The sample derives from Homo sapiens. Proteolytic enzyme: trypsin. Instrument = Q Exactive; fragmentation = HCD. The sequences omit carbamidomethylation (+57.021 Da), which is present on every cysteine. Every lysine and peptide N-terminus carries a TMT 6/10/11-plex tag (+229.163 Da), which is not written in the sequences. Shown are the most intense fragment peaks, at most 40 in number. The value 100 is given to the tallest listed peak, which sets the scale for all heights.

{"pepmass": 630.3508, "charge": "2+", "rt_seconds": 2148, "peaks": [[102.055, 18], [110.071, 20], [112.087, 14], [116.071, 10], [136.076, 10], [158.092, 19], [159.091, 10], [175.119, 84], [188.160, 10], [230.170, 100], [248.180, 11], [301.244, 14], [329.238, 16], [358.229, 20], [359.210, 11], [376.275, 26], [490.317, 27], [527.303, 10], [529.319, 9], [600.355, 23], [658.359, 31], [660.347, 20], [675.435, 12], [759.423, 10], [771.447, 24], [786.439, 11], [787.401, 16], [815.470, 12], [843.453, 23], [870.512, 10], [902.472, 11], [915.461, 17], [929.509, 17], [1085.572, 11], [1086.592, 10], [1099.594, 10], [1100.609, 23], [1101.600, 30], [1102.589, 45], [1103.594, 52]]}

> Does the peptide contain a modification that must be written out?
No.

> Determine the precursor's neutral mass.
1258.687 Da. Working: subtract the proton mass 1.00728 from the m/z, then multiply by 2.

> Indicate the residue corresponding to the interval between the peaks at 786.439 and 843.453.
gap=57.014; residue=glycine (G); residue mass=57.021

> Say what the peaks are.
102.06,E immonium
112.09,R-NH3 immonium
158.09,y_1-NH3
159.09,W immonium
175.12,y_1
230.17,tag ion
358.23,b_1
600.36,b_3
660.35,y_5
786.44,b_4
843.45,b_5
902.47,y_7

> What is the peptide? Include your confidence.
QLEWGLER
Certainty: 98%
Could also be: none